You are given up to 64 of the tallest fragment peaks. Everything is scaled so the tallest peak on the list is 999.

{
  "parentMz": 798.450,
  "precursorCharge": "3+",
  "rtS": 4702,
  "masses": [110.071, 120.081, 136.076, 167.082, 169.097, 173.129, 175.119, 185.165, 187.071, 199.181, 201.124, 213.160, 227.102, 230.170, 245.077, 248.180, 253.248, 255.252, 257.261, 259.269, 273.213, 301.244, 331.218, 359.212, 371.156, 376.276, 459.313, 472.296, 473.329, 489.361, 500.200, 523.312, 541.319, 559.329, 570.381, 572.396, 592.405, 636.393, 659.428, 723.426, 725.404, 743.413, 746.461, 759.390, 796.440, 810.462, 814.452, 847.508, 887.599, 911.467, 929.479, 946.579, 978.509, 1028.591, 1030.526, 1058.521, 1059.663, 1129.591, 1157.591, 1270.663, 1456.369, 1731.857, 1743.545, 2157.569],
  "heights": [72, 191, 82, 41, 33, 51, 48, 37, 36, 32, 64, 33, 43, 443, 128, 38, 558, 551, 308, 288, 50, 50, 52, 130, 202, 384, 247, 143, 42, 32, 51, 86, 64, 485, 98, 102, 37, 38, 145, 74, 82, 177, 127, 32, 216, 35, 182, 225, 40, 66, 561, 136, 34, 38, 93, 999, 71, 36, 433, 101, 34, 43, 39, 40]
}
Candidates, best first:
#1 [TMT6plex]-ELSPSADEVIIVTSSLM[Oxidation]K[TMT6plex] (0.65)
#2 [TMT6plex]-EISPSADEVIIVTSSLM[Oxidation]K[TMT6plex] (0.35)
These differ only by I and L, which have the same mass.
Observed mass: 2392.328 Da
Matched peaks (top candidate): int. LS-CO = 173.129, int. VI-CO = 185.165, int. AD = 187.071, int. LS = 201.124, int. VI = 213.160, intact tag = 230.170, int. DE = 245.077, a_1+ = 331.218, b_1+ = 359.212, int. PSAD = 371.156, y_1+ = 376.276, y_2-CH4SO+ = 459.313, b_2+ = 472.296, int. PSADE = 500.200, y_2+ = 523.312, b_3-H2O+ = 541.319, b_3+ = 559.329, y_3-CH4SO+ = 572.396, y_3+ = 636.393, y_4-CH4SO+ = 659.428, y_4+ = 723.426, b_5-H2O+ = 725.404, b_5+ = 743.413, y_5-CH4SO+ = 746.461, b_6-H2O+ = 796.440, y_5+ = 810.462, b_6+ = 814.452, y_6-CH4SO+ = 847.508, b_7-H2O+ = 911.467, b_7+ = 929.479, y_7-CH4SO+ = 946.579, a_8+ = 1030.526, b_8+ = 1058.521, y_8-CH4SO+ = 1059.663, a_9+ = 1129.591, b_9+ = 1157.591, b_10+ = 1270.663

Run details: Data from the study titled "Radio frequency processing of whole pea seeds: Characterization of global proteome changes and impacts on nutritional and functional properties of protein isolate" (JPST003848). The sample analysed here came from Lathyrus oleraceus subsp. oleraceus. Sample details: material: seed protein isolate. Digest: trypsin. Data were collected on Q Exactive.